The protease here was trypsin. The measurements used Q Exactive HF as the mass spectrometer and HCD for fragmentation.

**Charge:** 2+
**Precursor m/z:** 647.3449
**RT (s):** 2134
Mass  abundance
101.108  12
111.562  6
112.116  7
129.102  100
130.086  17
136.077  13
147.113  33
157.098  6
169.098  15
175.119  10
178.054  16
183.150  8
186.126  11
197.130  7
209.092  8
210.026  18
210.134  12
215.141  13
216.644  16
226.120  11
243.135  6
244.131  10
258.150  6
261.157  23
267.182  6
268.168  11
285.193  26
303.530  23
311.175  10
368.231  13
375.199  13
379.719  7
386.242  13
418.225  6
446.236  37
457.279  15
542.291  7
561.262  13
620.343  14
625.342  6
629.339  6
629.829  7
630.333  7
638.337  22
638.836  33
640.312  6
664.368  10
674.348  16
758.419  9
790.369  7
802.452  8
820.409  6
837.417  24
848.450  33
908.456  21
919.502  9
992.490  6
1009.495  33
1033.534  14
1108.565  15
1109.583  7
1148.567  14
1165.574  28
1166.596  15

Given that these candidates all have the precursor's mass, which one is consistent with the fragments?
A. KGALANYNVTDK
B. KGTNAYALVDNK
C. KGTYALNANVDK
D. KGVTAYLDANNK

Answer: D
b and y ions matched to peaks: 4 for A, 6 for B, 4 for C and 19 for D.

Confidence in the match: 0.99
Assigned peaks:
* 101.108 = a1
* 129.102 = y1-H2O
* 130.086 = y1-NH3
* 136.077 = imm Y
* 147.113 = y1
* 157.098 = int. GV
* 169.098 = b2-NH3
* 186.126 = b2
* 244.131 = y2-NH3
* 261.157 = y2
* 267.182 = b3-H2O
* 268.168 = b3-NH3
* 285.193 = b3
* 368.231 = b4-H2O
* 375.199 = y3
* 386.242 = b4
* 446.236 = y4
* 457.279 = b5
* 561.262 = y5
* 620.343 = b6
* 638.337 = p-H2O 2+
* 638.836 = p-NH3 2+
* 674.348 = y6
* 837.417 = y7
* 848.450 = b8
* 908.456 = y8
* 919.502 = b9
* 1009.495 = y9
* 1033.534 = b10
* 1108.565 = y10
* 1148.567 = y11-NH3
* 1165.574 = y11